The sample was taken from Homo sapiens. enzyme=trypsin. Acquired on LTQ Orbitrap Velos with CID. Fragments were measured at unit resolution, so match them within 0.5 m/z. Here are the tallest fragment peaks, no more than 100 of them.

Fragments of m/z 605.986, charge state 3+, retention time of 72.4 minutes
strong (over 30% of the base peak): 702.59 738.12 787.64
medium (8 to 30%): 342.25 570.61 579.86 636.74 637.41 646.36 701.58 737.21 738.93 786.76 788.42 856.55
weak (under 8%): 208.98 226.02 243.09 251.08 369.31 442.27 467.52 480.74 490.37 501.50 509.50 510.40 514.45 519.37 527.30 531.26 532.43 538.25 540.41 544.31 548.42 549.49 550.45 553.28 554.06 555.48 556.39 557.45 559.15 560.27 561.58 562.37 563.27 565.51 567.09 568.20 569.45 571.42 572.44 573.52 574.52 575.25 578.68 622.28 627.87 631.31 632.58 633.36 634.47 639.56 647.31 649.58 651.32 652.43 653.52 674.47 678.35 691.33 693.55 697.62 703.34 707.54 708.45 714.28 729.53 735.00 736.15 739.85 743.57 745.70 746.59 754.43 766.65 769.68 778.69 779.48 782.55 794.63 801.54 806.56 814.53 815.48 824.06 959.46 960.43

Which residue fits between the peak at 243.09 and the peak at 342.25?
The difference is 99.16, which corresponds to valine (V), residue mass 99.07.

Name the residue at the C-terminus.
R, arginine.

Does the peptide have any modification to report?
Yes. Mods: a SILAC label on K15 and a heavy SILAC label on R16.

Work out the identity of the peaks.
m/z 646.36: y5
m/z 579.86: y10(2+)
m/z 636.74: y11(2+) +N
m/z 702.59: y12(2+) +M
m/z 738.12: y13(2+) +A
m/z 787.64: y14(2+) +V
m/z 243.09: b2 +NQ
m/z 342.25: b3 +V
m/z 544.31: b5 +AM
m/z 856.55: b8 +NPT
m/z 647.31: y5 isotope

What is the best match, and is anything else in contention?
NQVAMNPTNTVFDAK[Label:2H(4)]R[Label:13C(6)] (99%)

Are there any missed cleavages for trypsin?
No missed cleavages.

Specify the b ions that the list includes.
b2, b3, b5 and b8.